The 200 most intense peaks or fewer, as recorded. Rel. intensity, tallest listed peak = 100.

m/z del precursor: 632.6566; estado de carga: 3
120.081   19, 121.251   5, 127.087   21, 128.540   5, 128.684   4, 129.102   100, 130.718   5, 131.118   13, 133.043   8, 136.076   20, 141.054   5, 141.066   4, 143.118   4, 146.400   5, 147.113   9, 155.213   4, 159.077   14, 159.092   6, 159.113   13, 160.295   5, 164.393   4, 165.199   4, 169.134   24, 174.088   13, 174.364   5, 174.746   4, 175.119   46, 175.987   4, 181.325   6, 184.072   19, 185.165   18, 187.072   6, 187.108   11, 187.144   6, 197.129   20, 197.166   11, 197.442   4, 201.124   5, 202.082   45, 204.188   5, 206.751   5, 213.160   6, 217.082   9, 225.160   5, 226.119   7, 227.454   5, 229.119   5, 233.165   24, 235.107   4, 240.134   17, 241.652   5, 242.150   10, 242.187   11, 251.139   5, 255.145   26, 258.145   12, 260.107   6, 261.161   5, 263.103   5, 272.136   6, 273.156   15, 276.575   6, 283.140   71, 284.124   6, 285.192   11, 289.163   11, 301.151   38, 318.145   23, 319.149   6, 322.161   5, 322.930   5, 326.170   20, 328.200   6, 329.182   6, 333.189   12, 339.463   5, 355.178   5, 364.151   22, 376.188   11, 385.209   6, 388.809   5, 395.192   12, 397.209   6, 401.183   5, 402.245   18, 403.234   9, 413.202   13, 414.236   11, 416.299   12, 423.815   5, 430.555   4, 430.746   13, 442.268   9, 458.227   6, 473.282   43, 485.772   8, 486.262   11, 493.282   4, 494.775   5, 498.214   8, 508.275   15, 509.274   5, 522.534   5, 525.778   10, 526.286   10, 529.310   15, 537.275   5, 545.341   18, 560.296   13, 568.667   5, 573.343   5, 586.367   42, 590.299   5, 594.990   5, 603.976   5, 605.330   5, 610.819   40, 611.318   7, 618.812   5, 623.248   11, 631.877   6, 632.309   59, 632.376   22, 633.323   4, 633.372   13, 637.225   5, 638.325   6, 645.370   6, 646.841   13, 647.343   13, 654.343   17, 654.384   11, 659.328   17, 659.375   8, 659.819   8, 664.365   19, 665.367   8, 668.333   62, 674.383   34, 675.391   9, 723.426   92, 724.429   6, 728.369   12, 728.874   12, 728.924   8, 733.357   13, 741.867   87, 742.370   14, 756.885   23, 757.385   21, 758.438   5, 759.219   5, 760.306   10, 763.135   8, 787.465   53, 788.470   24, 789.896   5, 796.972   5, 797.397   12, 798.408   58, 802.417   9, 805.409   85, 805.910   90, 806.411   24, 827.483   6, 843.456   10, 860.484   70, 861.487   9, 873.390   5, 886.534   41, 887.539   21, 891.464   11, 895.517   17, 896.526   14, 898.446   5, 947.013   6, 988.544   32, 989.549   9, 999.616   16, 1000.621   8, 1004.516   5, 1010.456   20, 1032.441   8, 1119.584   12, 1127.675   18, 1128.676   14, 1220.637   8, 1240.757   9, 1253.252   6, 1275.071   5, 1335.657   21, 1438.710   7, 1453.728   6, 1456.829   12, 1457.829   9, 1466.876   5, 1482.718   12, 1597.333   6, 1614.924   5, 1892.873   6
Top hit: [+43.0058]-ASVLFDTMQHHLALNR (99%)
Share of listed intensity explained: 40% | Bonds covered: 15 of 15 | Source protein: Microtubule-associated protein 1B (MAP1B, P46821) | Species: Homo sapiens | Precursor neutral mass: 1894.948 Da | Order not shown by the fragments: none
Peak annotations: 120.08 = imm(F), 159.11 = int SV-CO, 174.09 = a2, 175.12 = y1, 184.07 = b2-H2O, 185.17 = int VL-CO, 187.11 = int SV, 202.08 = b2, 213.16 = int VL, 217.08 = int DT, 233.17 = int LF-CO, 235.11 = int FD-CO, 260.11 = int MQ, 261.16 = int LF, 263.10 = int FD, 272.14 = y2-NH3, 273.16 = a3, 283.14 = b3-H2O, 289.16 = y2, 301.15 = b3, 364.15 = int FDT, 376.19 = int LFD, 402.25 = y3, 414.24 = b4, 430.75 = y7(2+), 473.28 = y4, 486.26 = y8-NH3(2+), 494.78 = y8(2+), 498.21 = int TMQH, 560.30 = y9(2+), 586.37 = y5, 610.82 = y10(2+), 611.32 = y10(2+) iso1, 659.33 = y11-H2O(2+), 659.82 = y11-NH3(2+), 668.33 = y11(2+), 723.43 = y6, 724.43 = y6 iso1, 733.36 = y12-NH3(2+), 741.87 = y12(2+), 742.37 = y12(2+) iso1, 789.90 = y13-NH3(2+), 798.41 = y13(2+), 843.46 = y7-NH3, 860.48 = y7, 861.49 = y7 iso1, 891.46 = y15(2+), 988.54 = y8, 989.55 = y8 iso1, 1119.58 = y9, 1220.64 = y10, 1335.66 = y11, 1482.72 = y12

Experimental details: The sample originates from Homo sapiens. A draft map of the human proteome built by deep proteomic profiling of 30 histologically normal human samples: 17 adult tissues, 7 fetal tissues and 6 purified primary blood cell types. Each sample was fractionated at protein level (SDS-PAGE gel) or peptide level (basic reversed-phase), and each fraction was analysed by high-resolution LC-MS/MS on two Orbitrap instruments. Experimental condition: clinical group: histologically normal; time: fetal; material: testis; extract: basic reversed-phase peptide fractionation; method: basic reversed-phase fractionation, LTQ Orbitrap Elite; fraction: 02. The proteins were cleaved with trypsin. Dissociation method: HCD.